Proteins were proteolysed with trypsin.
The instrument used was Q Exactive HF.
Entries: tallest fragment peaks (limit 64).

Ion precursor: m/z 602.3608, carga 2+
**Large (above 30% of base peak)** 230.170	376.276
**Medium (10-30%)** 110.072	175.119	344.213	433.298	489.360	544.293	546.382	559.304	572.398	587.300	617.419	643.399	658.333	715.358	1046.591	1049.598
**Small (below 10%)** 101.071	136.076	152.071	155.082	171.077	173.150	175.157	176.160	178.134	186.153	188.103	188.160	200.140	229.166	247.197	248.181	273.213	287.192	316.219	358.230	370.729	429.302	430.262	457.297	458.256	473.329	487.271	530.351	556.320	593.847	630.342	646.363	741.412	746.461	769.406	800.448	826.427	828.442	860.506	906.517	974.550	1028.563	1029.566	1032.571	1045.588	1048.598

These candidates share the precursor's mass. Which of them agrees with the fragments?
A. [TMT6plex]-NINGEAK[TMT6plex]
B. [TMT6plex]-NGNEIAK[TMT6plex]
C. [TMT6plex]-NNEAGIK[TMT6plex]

[TMT6plex]-NNEAGIK[TMT6plex], labeled C.

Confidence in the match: almost certain, 99%
Peak labels: 230.170 [tag ion] | 316.219 [a1] | 344.213 [b1] | 376.276 [y1] | 430.262 [a2] | 458.256 [b2] | 489.360 [y2] | 546.382 [y3] | 559.304 [a3] | 587.300 [b3] | 593.847 [precursor-NH3++] | 617.419 [y4] | 630.342 [a4] | 658.333 [b4] | 715.358 [b5] | 746.461 [y5] | 800.448 [a6] | 828.442 [b6] | 860.506 [y6]